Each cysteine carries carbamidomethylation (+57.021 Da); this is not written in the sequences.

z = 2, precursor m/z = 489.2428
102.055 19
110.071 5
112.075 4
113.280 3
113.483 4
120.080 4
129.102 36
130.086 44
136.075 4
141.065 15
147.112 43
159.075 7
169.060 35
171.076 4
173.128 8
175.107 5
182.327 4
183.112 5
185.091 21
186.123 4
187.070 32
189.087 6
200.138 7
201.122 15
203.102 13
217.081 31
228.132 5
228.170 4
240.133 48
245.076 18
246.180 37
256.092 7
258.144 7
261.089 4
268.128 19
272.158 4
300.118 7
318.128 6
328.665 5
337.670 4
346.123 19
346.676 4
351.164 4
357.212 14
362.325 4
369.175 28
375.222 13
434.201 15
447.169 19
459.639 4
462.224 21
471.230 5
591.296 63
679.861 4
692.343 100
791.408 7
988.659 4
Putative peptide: EGVTTDEVK
Conf.: firm, 99%
Not ruled out: n/a
Modified residues: none
Elemental formula: C40H68N10O18
Calculated mass: 976.4713 Da
Precursor error: -0.3 ppm
Bond coverage: 6 of 8
Organism: Brugia malayi
Stretches of unproven order: E1-G2, T5-D6
Explained peaks: 692.34 (y6) | 591.30 (y5) | 130.09 (y1-NH3) | 147.11 (y1) | 246.18 (y2) | 129.10 (y1-H2O) | 169.06 (b2-H2O) | 187.07 (b2) | 217.08 (internal-TD) | 369.18 (b4-H2O) | 185.09 (internal-TT-H2O) | 346.12 (internal-TDE) | 447.17 (internal-TTDE) | 268.13 (b3-H2O) | 102.06 (a1) | 245.08 (internal-DE) | 201.12 (internal-VT) | 357.21 (y3-H2O) | 203.10 (internal-TT) | 375.22 (y3) | 173.13 (internal-VT-CO) | 300.12 (internal-TTD-H2O) | 159.08 (a2) | 791.41 (y7) | 258.14 (a3) | 189.09 (internal-TD-CO) | 318.13 (internal-TTD) | 175.11 (internal-TT-CO) | 183.11 (internal-VT-H2O) | 346.68 (y6++) | 337.67 (y6-H2O++) | 228.17 (y2-H2O)

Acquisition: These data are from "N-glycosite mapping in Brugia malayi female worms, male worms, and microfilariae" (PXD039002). The sample was taken from Brugia malayi. Conditions of this sample: material: whole worms; time: adult female; treatment: PNGase F deglycosylation in 18O water; extract: total tryptic peptides (no enrichment). Proteins were digested with trypsin. The measurements used Q Exactive as the mass spectrometer and HCD for fragmentation.